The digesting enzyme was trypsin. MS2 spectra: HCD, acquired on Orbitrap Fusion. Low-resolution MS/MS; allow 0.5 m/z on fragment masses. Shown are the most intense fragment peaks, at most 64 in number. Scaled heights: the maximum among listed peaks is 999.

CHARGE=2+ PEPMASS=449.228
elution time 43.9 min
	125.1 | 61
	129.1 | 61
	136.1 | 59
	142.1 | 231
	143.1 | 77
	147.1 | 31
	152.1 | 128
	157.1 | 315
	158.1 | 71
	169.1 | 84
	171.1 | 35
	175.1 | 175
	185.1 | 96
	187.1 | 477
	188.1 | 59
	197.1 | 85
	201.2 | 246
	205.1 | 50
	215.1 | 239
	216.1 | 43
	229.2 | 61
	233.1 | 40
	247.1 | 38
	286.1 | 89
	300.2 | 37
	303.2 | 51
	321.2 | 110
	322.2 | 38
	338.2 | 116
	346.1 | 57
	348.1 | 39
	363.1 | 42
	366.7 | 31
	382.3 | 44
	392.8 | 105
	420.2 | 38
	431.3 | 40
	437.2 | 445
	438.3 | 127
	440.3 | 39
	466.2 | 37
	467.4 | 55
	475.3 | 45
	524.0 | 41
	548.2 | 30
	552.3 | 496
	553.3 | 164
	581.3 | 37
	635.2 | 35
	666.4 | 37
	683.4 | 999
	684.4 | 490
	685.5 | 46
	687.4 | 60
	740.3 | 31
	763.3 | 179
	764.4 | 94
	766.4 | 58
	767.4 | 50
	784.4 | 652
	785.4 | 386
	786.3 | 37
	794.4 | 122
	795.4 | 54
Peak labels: 175.1 y1 +R; 338.2 y2 +Y; 437.2 y3 +V; 552.3 y4 +D; 683.4 y5 +M; 784.4 y6 +T; 392.8 y6++; 215.1 b2 +LT; 346.1 b3 +M; 157.1 y1-H2O; 321.2 y2-NH3; 420.2 y3-NH3; 666.4 y5-NH3; 766.4 y6-H2O; 197.1 b2-H2O; 187.1 a2; 136.1 imm. Y; 438.3 y3 isotope; 553.3 y4 isotope; 684.4 y5 isotope; 785.4 y6 isotope
Call: LTMDVYR
Conf.: very high, 99%
Chemical formula: C39H64N10O12S
Precursor neutral mass: 896.441 Da
Residues whose order the peaks leave open: none